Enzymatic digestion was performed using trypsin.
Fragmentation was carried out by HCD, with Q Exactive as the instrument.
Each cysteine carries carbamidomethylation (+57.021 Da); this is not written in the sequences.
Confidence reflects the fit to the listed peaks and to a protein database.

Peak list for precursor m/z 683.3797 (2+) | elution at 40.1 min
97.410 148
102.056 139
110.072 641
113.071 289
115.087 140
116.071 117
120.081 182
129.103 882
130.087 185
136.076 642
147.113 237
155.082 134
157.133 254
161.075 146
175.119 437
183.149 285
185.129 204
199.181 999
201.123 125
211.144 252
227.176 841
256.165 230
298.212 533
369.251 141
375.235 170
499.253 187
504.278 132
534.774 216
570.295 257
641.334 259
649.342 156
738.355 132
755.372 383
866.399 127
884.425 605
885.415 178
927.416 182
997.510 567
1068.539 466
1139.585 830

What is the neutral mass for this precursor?
1364.745 Da, obtained as 2 × (m/z − 1.00728).

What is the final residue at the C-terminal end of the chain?
R, arginine.

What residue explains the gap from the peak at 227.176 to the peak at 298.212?
The residue mass of alanine (A) is 71.037, which matches the gap of 71.036.

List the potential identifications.
LLAALENHEVTR, probability 0.99

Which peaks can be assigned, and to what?
a2: 199.181
b2: 227.176
y10: 1139.585
immonium H: 110.072
y7: 884.425
y8: 997.510
b3: 298.212
y9: 1068.539
y1: 175.119
y6: 755.372
y5: 641.334
y10^2: 570.295
internal LA-CO: 157.133
internal LAA: 256.165
y9^2: 534.774
internal LA: 185.129
y8^2: 499.253
y3: 375.235
b4: 369.251
immonium E: 102.056
y4: 504.278
y6-NH3: 738.355
y7-H2O: 866.399
internal VT: 201.123

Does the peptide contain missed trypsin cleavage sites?
No, none.

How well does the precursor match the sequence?
theoretical_mz=683.3779; error=+2.7 ppm.

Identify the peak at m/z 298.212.
The signal at m/z 298.212 is annotated b3: the first 3 residues (LLA), charge 1+.